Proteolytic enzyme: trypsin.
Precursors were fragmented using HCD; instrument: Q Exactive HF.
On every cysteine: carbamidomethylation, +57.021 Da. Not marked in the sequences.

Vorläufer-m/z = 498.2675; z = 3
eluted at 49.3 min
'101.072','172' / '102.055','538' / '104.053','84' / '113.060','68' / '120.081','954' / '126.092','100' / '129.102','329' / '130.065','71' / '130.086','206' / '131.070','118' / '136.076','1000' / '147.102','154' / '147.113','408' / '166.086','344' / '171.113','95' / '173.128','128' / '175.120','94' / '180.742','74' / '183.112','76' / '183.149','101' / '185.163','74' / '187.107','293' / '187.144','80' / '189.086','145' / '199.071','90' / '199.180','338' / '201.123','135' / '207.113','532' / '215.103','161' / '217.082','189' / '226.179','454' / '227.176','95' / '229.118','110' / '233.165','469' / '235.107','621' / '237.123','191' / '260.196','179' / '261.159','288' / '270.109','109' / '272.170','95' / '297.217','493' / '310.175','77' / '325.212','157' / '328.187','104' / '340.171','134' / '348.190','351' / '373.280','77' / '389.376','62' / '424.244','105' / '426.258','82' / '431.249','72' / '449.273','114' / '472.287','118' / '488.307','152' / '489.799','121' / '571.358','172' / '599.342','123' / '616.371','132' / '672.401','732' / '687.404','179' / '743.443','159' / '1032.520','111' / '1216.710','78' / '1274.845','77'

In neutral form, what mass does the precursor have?
Taking the proton mass 1.00728 off the m/z and then multiplying by 3 gives 1491.781 Da.

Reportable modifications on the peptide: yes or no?
No reportable modification.

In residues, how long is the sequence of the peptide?
13 residues.

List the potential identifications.
AYLISEEAQDLLK - 0.99

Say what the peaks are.
136.076 [imm(Y)], 235.107 [b2+], 102.055 [imm(E)], 207.113 [a2+], 147.113 [y1+], 348.190 [b3+], 129.102 [y1-H2O+], 130.086 [y1-NH3+], 687.404 [y6+], 260.196 [y2+], 101.072 [imm(Q)], 488.307 [y4+], 616.371 [y5+], 599.342 [y5-NH3+], 1032.520 [y9+], 187.144 [y3++], 373.280 [y3+]

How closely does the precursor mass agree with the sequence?
m/z (calc) = 498.2680; error = -0.9 ppm.

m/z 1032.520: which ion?
m/z 1032.520 is assigned as y9+, that is, the last 9 residues (SEEAQDLLK), charge 1+.

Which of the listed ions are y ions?
y1, y2, y3, y4, y5, y6 and y9.